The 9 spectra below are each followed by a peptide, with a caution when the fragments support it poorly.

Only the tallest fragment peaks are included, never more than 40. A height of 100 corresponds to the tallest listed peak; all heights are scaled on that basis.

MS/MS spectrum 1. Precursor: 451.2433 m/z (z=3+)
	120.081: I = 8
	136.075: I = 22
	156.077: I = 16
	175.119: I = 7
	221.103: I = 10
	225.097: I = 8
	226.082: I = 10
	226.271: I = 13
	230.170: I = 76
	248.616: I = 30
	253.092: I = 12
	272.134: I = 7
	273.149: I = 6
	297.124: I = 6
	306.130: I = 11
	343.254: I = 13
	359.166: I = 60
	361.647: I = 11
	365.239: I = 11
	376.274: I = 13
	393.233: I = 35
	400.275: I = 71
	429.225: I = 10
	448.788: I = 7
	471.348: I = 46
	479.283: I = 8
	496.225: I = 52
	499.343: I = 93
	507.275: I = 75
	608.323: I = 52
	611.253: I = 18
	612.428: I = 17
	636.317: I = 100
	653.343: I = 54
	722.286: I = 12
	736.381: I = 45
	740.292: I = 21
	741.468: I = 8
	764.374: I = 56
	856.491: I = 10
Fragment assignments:
| m/z | ion |
|---|---|
| 175.119 | y1 |
| 272.134 | y2 |
| 359.166 | y3 |
| 496.225 | y4 |
| 248.616 | y4(2+) |
| 611.253 | y5 |
| 306.130 | y5(2+) |
| 740.292 | y6 |
| 343.254 | b1 |
| 400.275 | b2 |
| 499.343 | b3 |
| 612.428 | b4 |
| 741.468 | b5 |
| 856.491 | b6 |
| 297.124 | y5-H2O(2+) |
| 722.286 | y6-H2O |
| 361.647 | y6-H2O(2+) |
| 471.348 | a3 |
| 225.097 | internal HS |
| 253.092 | internal DH |
| 230.170 | intact tag |
Potential peptides:
- (tmt)-LGVIEDHSN(-nh3)R (75%)

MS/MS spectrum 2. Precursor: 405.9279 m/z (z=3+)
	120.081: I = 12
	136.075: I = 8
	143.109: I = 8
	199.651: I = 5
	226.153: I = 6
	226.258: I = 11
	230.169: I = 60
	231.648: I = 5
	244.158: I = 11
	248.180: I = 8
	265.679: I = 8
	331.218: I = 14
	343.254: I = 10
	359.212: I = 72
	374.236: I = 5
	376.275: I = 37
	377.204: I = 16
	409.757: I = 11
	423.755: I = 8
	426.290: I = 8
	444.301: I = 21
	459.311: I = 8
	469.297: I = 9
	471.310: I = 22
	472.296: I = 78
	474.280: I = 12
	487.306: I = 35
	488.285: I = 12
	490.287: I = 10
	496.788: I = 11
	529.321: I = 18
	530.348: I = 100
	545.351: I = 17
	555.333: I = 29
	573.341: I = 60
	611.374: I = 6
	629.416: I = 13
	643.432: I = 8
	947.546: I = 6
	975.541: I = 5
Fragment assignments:
| m/z | ion |
|---|---|
| 376.275 | y1 |
| 459.311 | y2 |
| 530.348 | y3 |
| 265.679 | y3(2+) |
| 643.432 | y4 |
| 359.212 | b1 |
| 472.296 | b2 |
| 573.341 | b3 |
| 555.333 | b3-H2O |
| 331.218 | a1 |
| 444.301 | a2 |
| 545.351 | a3 |
| 230.169 | intact tag |
Potential peptides:
- (tmt)-ELTIAT(-h2o)K(tmt) (90%)
Molecular formula: C50[13C]8H100N10[15N]2O15; Backbone bonds with an ion: 6 of 6; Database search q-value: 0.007; Residues the ladder does not order: none

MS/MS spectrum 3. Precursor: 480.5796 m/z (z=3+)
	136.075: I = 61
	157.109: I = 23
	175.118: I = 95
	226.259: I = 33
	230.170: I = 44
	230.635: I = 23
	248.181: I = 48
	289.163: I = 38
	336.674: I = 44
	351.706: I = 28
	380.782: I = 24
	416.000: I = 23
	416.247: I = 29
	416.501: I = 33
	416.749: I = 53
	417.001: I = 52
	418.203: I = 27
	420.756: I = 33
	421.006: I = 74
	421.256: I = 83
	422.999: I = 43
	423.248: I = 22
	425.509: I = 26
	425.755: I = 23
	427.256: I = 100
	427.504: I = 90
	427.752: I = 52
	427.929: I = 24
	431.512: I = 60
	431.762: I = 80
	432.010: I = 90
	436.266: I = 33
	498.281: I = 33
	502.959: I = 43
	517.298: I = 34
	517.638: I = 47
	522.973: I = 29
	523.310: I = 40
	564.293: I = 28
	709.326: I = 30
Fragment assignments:
| m/z | ion |
|---|---|
| 175.118 | y1 |
| 289.163 | y2 |
| 418.203 | y3 |
| 709.326 | y5 |
| 157.109 | y1-H2O |
| 498.281 | b2-NH3 |
| 136.075 | imm(Y) |
| 230.170 | intact tag |
Potential peptides:
- (tmt)-RESQYQENR with an M+1 precursor (98%)
Molecular formula: C56[13C]4H96N19[15N]O21; Backbone bonds with an ion: 4 of 8; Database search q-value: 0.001; Residues the ladder does not order: R1-Q4, Y5-Q6

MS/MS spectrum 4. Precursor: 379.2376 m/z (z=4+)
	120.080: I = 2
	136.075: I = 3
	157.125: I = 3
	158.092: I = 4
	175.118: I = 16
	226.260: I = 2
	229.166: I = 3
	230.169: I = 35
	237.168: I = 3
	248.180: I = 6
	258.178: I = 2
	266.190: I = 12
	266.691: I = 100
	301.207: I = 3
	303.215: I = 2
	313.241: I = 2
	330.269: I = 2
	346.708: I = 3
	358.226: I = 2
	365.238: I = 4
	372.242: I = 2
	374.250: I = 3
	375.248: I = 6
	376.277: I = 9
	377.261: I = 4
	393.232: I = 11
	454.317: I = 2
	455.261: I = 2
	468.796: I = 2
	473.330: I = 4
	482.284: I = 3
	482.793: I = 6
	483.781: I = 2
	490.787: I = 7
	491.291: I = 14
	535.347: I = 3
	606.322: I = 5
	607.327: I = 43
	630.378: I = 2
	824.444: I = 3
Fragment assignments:
| m/z | ion |
|---|---|
| 376.277 | y1 |
| 473.330 | y2 |
| 237.168 | y2(2+) |
| 301.207 | b1 |
| 372.242 | b2 |
| 230.169 | intact tag |
Potential peptides:
- (tmt)-AAS(-h2o)GEGK(tmt)PK(tmt) (25%)
- (tmt)-AASGE(-h2o)GK(tmt)PK(tmt) (10%)

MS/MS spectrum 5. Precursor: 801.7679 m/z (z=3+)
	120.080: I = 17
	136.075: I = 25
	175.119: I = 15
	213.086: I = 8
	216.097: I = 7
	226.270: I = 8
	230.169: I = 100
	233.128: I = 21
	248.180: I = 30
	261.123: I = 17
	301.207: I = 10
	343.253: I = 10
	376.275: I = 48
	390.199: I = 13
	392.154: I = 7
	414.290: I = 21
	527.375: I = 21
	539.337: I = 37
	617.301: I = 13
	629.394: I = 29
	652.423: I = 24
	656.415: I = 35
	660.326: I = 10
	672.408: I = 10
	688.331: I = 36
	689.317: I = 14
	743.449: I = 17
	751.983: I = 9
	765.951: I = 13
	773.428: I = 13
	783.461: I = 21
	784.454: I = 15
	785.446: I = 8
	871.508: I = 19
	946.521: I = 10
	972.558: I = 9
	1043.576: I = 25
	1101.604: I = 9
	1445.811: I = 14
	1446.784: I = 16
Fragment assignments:
| m/z | ion |
|---|---|
| 376.275 | y1 |
| 539.337 | y2 |
| 652.423 | y3 |
| 783.461 | y4 |
| 946.521 | y5 |
| 1043.576 | y6 |
| 301.207 | b1 |
| 414.290 | b2 |
| 527.375 | b3 |
| 656.415 | b4 |
| 743.449 | b5 |
| 871.508 | b6 |
| 972.558 | b7 |
| 1101.604 | b8 |
| 216.097 | internal SQ |
| 233.128 | internal PY-CO |
| 261.123 | internal PY |
| 136.075 | imm(Y) |
| 230.169 | intact tag |
Potential peptides:
- (tmt)-AIIESQTETGTPYMLYK(tmt) (99%)
Molecular formula: C103[13C]8H177N21[15N]2O33S; Backbone bonds with an ion: 14 of 16; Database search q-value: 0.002; Residues the ladder does not order: T9-T11

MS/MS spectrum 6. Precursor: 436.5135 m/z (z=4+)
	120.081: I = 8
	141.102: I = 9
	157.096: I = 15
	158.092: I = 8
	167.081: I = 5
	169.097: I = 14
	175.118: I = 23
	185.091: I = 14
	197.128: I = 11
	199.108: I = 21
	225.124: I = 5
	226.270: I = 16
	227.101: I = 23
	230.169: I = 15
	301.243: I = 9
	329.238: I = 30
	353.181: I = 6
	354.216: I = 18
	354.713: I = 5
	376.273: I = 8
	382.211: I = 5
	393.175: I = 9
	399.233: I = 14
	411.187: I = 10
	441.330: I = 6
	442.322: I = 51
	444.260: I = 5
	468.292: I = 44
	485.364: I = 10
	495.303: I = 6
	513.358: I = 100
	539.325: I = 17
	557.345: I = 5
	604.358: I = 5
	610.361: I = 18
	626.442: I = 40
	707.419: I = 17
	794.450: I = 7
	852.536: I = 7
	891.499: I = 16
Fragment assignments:
| m/z | ion |
|---|---|
| 175.118 | y1 |
| 468.292 | y4 |
| 539.325 | y5 |
| 610.361 | y6 |
| 707.419 | y7 |
| 354.216 | y7(2+) |
| 794.450 | y8 |
| 891.499 | y9 |
| 329.238 | b1 |
| 442.322 | b2 |
| 513.358 | b3 |
| 626.442 | b4 |
| 852.536 | b6 |
| 158.092 | y1-NH3 |
| 301.243 | a1 |
| 485.364 | a3 |
| 141.102 | internal PA-CO |
| 157.096 | internal PS-CO |
| 167.081 | internal PS-H2O |
| 169.097 | internal PA |
| 185.091 | internal PS |
| 197.128 | internal T(-h2o)L |
| 199.108 | internal PE-CO |
| 227.101 | internal PE |
| 353.181 | internal PSPA |
| 411.187 | internal PEPS |
| 230.169 | intact tag |
Potential peptides:
- (tmt)-VLALPEPSPAAPT(-h2o)LR (85%)
Molecular formula: C78[13C]4H136N19[15N]O21; Backbone bonds with an ion: 11 of 14; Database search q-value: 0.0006; Residues the ladder does not order: P5-E6, P12-L14

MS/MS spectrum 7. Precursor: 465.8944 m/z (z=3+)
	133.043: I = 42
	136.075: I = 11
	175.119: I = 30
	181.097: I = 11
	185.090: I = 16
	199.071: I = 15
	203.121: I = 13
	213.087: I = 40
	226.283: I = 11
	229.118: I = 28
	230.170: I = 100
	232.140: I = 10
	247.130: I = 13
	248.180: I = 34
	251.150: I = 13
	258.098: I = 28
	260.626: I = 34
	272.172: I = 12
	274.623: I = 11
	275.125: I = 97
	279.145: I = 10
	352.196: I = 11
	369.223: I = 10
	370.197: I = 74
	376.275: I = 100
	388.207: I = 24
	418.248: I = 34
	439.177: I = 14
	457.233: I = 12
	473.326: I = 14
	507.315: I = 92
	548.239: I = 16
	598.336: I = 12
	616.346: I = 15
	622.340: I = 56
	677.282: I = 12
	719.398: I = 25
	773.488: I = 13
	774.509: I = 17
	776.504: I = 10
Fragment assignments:
| m/z | ion |
|---|---|
| 376.275 | y1 |
| 507.315 | y2 |
| 622.340 | y3 |
| 719.398 | y4 |
| 275.125 | b2 |
| 388.207 | b3 |
| 548.239 | b4 |
| 274.623 | b4(2+) |
| 677.282 | b5 |
| 370.197 | b3-H2O |
| 247.130 | a2 |
| 185.090 | internal PD-CO |
| 213.087 | internal PD |
| 251.150 | internal HL |
| 133.043 | imm(C(cam)) |
| 230.170 | intact tag |
Potential peptides:
- HHLC(cam)EPDMK(tmt) (99%)
Molecular formula: C56[13C]4H95N16[15N]O17S2; Backbone bonds with an ion: 7 of 8; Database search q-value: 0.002; Residues the ladder does not order: none

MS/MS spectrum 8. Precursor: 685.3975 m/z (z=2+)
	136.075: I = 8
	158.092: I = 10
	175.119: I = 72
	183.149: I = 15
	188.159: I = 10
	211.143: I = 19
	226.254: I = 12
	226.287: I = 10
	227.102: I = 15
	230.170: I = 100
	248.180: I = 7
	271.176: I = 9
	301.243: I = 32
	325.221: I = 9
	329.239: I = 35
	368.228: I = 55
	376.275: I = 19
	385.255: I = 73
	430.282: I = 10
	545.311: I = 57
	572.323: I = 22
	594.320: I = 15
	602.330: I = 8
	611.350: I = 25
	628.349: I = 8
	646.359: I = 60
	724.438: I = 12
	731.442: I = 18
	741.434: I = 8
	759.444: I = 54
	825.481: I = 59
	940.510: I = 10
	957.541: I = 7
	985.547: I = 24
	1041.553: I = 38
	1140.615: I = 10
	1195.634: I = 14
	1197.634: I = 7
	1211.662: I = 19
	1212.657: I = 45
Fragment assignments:
| m/z | ion |
|---|---|
| 175.119 | y1 |
| 385.255 | y3 |
| 611.350 | y5 |
| 724.438 | y6 |
| 825.481 | y7 |
| 940.510 | y8 |
| 1041.553 | y9 |
| 329.239 | b1 |
| 430.282 | b2 |
| 545.311 | b3 |
| 646.359 | b4 |
| 759.444 | b5 |
| 985.547 | b7 |
| 158.092 | y1-NH3 |
| 271.176 | y2-NH3 |
| 368.228 | y3-NH3 |
| 594.320 | y5-NH3 |
| 628.349 | b4-H2O |
| 741.434 | b5-H2O |
| 301.243 | a1 |
| 957.541 | a7 |
| 183.149 | internal IP-CO |
| 211.143 | internal IP |
| 227.102 | internal PE |
| 230.170 | intact tag |
Potential peptides:
- (tmt)-VTDTIPEPLR (99%)
Molecular formula: C58[13C]4H105N14[15N]O19; Backbone bonds with an ion: 7 of 9; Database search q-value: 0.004; Residues the ladder does not order: P6-E7, P8-L9

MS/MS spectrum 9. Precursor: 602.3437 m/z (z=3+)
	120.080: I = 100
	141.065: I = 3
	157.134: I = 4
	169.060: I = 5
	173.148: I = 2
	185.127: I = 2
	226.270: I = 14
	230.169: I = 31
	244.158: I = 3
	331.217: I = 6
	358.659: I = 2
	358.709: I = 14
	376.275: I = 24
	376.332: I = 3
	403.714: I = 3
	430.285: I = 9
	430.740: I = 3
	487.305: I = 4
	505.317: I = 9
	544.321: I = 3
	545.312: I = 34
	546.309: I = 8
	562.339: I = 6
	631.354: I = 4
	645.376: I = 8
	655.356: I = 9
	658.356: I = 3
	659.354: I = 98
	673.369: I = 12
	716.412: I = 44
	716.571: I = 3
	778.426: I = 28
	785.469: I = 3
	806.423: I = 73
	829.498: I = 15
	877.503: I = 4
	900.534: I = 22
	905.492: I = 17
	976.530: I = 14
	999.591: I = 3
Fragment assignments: no assignments
Potential peptides: none found

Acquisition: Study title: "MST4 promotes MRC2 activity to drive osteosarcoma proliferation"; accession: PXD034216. Taxon: Homo sapiens. Sample details: strain: SaOS-2; material: osteosarcoma cells; tmt mix: MST4 overexpression and empty vector control, three replicates each. The enzyme used for digestion was trypsin. Run on Orbitrap Fusion, fragmented with HCD.